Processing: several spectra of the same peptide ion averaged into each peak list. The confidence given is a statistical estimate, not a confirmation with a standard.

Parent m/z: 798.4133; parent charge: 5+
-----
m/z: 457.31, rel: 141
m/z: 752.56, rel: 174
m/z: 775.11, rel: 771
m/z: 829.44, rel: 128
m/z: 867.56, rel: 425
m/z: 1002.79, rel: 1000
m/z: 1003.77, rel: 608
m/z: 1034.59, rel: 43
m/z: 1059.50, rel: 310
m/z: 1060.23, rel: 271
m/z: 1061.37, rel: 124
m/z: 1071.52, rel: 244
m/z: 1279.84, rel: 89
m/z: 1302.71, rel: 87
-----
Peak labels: 1279.84: y9, 775.11: y12(2+), 867.56: y14(2+), 1071.52: b18(2+)
Ranking:
1) [iTRAQ8plex]-ALSC[Carbamidomethyl]GSVNSNLAAC[Carbamidomethyl]IGYVLQGGVIPPAC[Carbamidomethyl]C[Carbamidomethyl]SGVK[iTRAQ8plex]	0.60

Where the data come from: Species sampled: Arabidopsis thaliana. Fragmentation | CID. Low-resolution MS/MS; allow 0.5 m/z on fragment masses.